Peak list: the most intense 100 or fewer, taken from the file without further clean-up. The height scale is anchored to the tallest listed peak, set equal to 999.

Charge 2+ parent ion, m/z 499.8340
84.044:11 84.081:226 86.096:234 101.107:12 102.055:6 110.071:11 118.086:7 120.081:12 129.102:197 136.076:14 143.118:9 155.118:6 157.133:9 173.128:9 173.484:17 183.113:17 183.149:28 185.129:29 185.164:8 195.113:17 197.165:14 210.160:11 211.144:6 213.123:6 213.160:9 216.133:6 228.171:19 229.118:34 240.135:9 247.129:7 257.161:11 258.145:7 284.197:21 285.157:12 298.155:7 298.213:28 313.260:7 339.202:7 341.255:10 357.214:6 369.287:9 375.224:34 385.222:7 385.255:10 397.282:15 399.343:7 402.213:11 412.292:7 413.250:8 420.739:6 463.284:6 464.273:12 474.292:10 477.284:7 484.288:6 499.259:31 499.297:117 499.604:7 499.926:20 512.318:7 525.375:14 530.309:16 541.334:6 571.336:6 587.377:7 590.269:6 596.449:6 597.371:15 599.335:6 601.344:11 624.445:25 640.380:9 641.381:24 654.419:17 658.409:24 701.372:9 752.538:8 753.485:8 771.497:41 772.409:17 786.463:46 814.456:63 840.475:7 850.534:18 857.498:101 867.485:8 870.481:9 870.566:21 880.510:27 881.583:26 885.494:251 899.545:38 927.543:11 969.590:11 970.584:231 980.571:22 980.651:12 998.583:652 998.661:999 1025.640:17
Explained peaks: y1 (118.09); y2 (247.13); y3 (375.22); y4 (474.29); y5 (587.38); y6 (658.41); y7 (771.50); y8 (870.57); b2 (228.17); b3 (341.26); b4 (412.29); b5 (525.38); b6 (624.45); b7 (752.54); b8 (881.58); y2-H2O (229.12); y3-H2O (357.21); y6-NH3 (641.38); y7-H2O (753.49); b2-H2O (210.16); b2-NH3 (211.14); a1 (101.11); a3 (313.26); a6 (596.45); parent (998.66); Imm-E-H2O (84.04); Imm-K-NH3 (84.08); Imm-L/I (86.10); Imm-E (102.06)
Putative peptide: KVLALVKEV
Estimated confidence: strong, 90%
Mods: none; Formula: C47H87N11O12; Calculated monoisotopic mass: 997.6536 Da; Bonds covered: 8 of 8; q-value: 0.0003; Species: Homo sapiens; Neutral mass: 997.653 Da; Order not shown by the fragments: none

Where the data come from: Sample species: Homo sapiens. The sample: run type: fraction series; strain: SK-N-MC expressing HLA-A*02:01; material: cells; health: Ewing sarcoma; treatment: untreated; extract: HLA class I peptides (bb7.2 immunoprecipitation); fraction: 1. Keep in mind that nobody digested this sample with a protease before measuring it. For these measurements the instrument was Orbitrap Fusion.